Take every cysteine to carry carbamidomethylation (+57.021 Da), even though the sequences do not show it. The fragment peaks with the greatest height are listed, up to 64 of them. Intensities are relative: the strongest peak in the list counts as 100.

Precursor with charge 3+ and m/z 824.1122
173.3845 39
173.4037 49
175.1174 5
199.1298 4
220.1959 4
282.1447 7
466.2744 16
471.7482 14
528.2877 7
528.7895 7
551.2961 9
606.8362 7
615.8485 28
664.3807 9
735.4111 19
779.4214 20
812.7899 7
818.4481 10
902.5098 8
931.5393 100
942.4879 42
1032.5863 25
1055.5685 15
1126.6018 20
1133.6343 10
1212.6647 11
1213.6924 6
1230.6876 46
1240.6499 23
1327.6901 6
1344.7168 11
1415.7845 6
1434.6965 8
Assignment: AHGLTWLYLANPTTPVALTFQR
Match confidence: 99%
Mods: none | Elemental formula: C116H176N30O30 | Bonds covered: 12 of 21 | Taxon: Ferrimicrobium acidiphilum | Order taken from the database: A1-L7, P15-V16, T19-Q21
Labelled peaks: 175.12 (y1), 466.27 (y8^2+), 471.75 (b8^2+), 528.29 (b9^2+), 528.79 (b9^2+ iso1), 551.30 (y4), 606.84 (y11-H2O^2+), 615.85 (y11^2+), 664.38 (y5), 735.41 (y6), 779.42 (b7), 818.45 (prec-NH3^3+), 931.54 (y8), 942.49 (b8), 1032.59 (y9), 1055.57 (b9), 1126.60 (b10), 1133.63 (y10), 1212.66 (y11-H2O), 1230.69 (y11), 1240.65 (b11), 1327.69 (y12-NH3), 1344.72 (y12), 1415.78 (y13)

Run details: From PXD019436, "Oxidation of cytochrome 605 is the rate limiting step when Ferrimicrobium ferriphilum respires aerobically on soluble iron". Sampled organism(s): Ferrimicrobium acidiphilum DSM 19497. The sample: run type: fraction series; strain: DSM 19497; material: cells; fraction: basic reverse phase fraction 07. Digestion enzyme: trypsin. Acquired on Orbitrap Fusion with HCD.